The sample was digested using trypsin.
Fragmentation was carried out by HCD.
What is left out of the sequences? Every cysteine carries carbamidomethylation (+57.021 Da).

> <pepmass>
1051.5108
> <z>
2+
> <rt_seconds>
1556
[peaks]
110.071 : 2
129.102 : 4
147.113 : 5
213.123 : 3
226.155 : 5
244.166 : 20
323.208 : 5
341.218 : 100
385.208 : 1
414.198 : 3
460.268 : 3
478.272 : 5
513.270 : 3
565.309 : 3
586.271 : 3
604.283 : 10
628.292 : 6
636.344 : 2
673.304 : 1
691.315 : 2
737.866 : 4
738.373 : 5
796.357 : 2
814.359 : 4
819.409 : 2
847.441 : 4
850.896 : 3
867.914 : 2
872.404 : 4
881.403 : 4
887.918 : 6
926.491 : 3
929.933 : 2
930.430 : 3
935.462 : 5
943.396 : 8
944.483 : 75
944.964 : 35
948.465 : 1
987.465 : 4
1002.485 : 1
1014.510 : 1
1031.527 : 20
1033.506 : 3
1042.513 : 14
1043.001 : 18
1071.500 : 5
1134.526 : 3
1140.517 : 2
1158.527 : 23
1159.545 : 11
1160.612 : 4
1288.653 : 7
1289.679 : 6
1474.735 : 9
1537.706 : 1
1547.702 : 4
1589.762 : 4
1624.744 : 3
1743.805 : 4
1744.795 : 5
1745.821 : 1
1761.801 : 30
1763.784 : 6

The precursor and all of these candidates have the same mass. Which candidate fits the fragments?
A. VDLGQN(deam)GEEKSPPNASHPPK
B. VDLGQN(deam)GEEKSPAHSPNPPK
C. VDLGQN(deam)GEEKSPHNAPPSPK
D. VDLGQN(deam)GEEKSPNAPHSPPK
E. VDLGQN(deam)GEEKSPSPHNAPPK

Option: A; peptide: VDLGQN(deam)GEEKSPPNASHPPK. The b and y ions that match come to 26 for A, 21 for B, 18 for C, 23 for D and 21 for E.

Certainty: 99%
Fragment matches:
- H immonium, 110.071
- y1-18, 129.102
- y1, 147.113
- y2-18, 226.155
- y2, 244.166
- y3-18, 323.208
- y3, 341.218
- b4, 385.208
- internal DLGQ, 414.198
- y4-18, 460.268
- y4, 478.272
- b5, 513.270
- y5, 565.309
- internal PPNASH, 604.283
- b6, 628.292
- y6, 636.344
- y14^2+, 737.866
- y14^2+ isotope, 738.373
- b8-18, 796.357
- b8, 814.359
- y8, 847.441
- y16-17^2+, 850.896
- b17-18^2+, 872.404
- b17^2+, 881.403
- y17^2+, 887.918
- y9-18, 926.491
- b18^2+, 929.933
- b18^2+ isotope, 930.430
- y18-18^2+, 935.462
- b9, 943.396
- y9, 944.483
- y10-17, 1014.510
- y10, 1031.527
- parent-18^2+, 1042.513
- parent-17^2+, 1043.001
- b10, 1071.500
- b11-18, 1140.517
- b11, 1158.527
- y12, 1288.653
- y14, 1474.735
- b15, 1537.706
- y15, 1589.762
- b16, 1624.744
- b17-18, 1743.805
- b17-17, 1744.795
- b17, 1761.801